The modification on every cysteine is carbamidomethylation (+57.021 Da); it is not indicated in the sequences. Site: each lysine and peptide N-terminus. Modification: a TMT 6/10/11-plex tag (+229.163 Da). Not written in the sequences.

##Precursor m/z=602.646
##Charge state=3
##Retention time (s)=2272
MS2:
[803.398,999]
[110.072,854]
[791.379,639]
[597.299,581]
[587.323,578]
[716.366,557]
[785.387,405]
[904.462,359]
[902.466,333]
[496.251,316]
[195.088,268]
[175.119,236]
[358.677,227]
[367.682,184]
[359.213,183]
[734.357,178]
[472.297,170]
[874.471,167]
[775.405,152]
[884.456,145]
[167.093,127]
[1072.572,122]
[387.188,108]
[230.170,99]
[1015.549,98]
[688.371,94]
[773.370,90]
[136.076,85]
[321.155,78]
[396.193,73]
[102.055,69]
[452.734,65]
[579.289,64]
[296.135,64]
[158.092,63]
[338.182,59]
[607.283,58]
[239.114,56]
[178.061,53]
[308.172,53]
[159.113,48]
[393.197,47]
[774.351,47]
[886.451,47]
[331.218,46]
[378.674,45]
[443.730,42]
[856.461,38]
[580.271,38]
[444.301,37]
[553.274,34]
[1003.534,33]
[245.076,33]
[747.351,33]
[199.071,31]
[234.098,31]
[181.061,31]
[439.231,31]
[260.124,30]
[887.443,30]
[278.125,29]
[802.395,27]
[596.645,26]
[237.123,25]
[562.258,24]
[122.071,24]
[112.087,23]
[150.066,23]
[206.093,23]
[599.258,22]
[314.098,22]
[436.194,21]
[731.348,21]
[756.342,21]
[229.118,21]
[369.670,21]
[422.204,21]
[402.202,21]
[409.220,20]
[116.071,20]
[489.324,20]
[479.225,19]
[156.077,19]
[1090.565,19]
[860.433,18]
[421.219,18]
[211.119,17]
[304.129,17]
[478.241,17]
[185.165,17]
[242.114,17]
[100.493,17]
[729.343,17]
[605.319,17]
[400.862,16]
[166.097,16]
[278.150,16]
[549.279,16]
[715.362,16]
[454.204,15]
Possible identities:
* EIDESVLGHTGTYR (0.99)
Theoretical neutral mass: 1804.9158 Da; Intensity explained: 91%; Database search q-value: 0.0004
Ion assignments: 102.055 immonium E, 110.072 immonium H, 112.087 immonium R-NH3, 136.076 immonium Y, 158.092 y1-NH3, 167.093 GH-CO internal, 175.119 y1, 195.088 GH internal, 211.119 HT-CO internal, 229.118 ID internal, 230.170 whole tag, 239.114 HT internal, 242.114 TGT-H2O internal, 245.076 DE internal, 260.124 TGT internal, 278.125 GHT-H2O internal, 296.135 GHT internal, 308.172 LGH internal, 321.155 y2-NH3, 331.218 a1, 338.182 y2, 358.677 y6-H2O++, 359.213 b1, 367.682 y6++, 387.188 y7-H2O++, 396.193 y7++, 409.220 LGHT internal, 421.219 y3-H2O, 422.204 y3-NH3, 439.231 y3, 443.730 y8-H2O++, 444.301 a2, 452.734 y8++, 472.297 b2, 478.241 y4-H2O, 479.225 y4-NH3, 496.251 y4, 579.289 y5-H2O, 580.271 y5-NH3, 587.323 b3, 596.645 parent-H2O+++, 597.299 y5, 605.319 b9++, 688.371 a4, 715.362 y13-H2O++, 716.366 b4, 734.357 y6, 773.370 y7-H2O, 774.351 y7-NH3, 775.405 a5, 785.387 b5-H2O, 791.379 y7, 803.398 b5, 874.471 a6, 884.456 b6-H2O, 886.451 y8-H2O, 887.443 y8-NH3, 902.466 b6, 904.462 y8, 1003.534 y9, 1015.549 b7, 1072.572 b8, 1090.565 y10

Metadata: Origin (species): Rattus norvegicus. Thermal proteome profiling is applied to tissues from animals dosed with the histone deacetylase inhibitor panobinostat, and to whole blood, to map proteome-wide thermal stability and organ-specific target and off-target engagement. Samples heated across a temperature range are multiplexed with TMT10 labels, so each run holds several temperature points. Heated tissue or blood lysates processed with modified SP3, trypsin digestion, TMT10 labelling; shotgun LC-MS/MS on Q Exactive and Orbitrap Fusion Lumos. Proteins were digested with trypsin. Fragmentation = HCD.